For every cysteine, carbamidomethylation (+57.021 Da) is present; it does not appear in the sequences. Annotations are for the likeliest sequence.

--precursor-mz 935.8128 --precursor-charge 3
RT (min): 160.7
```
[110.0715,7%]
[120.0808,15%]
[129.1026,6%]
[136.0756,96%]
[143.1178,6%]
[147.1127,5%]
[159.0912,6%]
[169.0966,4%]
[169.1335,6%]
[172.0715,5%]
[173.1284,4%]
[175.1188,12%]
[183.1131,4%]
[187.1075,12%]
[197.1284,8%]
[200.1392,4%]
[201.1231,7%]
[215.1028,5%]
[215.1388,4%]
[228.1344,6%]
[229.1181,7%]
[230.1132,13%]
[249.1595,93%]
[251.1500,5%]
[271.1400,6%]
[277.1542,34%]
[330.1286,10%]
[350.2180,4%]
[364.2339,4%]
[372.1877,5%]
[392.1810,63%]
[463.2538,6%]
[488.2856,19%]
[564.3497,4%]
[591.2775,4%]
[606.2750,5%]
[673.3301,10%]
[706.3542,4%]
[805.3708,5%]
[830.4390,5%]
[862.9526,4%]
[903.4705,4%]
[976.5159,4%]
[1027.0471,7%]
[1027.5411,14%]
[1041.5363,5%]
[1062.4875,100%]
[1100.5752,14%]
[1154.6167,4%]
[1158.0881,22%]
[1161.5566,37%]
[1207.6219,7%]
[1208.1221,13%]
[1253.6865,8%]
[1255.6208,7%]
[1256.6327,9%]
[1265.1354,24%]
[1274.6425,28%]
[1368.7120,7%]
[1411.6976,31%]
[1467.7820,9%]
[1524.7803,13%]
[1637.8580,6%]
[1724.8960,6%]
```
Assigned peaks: 175.1188 y(1); 673.3301 y(5); 1062.4875 y(8); 1161.5566 y(9); 1274.6425 y(10); 1411.6976 y(11); 706.3542 y(11)^2+; 1524.7803 y(12); 1637.8580 y(13); 1724.8960 y(14); 862.9526 y(14)^2+; 976.5159 y(16)^2+; 1027.0471 y(17)^2+; 1100.5752 y(18)^2+; 1158.0881 y(19)^2+; 1207.6219 y(20)^2+; 1265.1354 y(21)^2+; 277.1542 b(2); 392.1810 b(3); 606.2750 b(5); 1256.6327 y(10)-H2O; 249.1595 a(2); 169.1335 internal VP-CO; 173.1284 internal LS-CO; 183.1131 internal LS-H2O; 187.1075 internal DV-CO; 197.1284 internal VP; 200.1392 internal NL-CO; 201.1231 internal LS; 215.1028 internal DV; 228.1344 internal NL; 229.1181 internal LD; 251.1500 internal LH; 330.1286 internal DVD; 350.2180 internal HLV; 364.2339 internal LLH; 110.0715 immonium H; 120.0808 immonium F; 136.0756 immonium Y; 1027.5411 y(17)^2+ 13C; 1208.1221 y(20)^2+ 13C
Top candidate: YLDVDFTNLSLLHLVPYESFYTR [99%]
Mods: none
Monoisotopic mass: 2804.4061 Da
Precursor mass error: +3.7 ppm
Cleavages seen: 15 of 22
Observed mass: 2804.417 Da
Order taken from the database: Y1-L2, N8-L9, P16-E18, S19-T22

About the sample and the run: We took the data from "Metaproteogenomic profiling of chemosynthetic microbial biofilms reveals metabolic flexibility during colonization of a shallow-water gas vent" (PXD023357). Recorded for this sample: organism: microbial mat metagenome (Epsilon- and Gammaproteobacteria); material: filamentous microbial biofilm; setting: shallow-water marine gas vent, about 3 m depth; extract: total protein, Laemmli buffer and urea, in-gel trypsin digest; method: label-free nanoLC-MS/MS, C18, Q Exactive HF, data-dependent acquisition. The protease here was trypsin.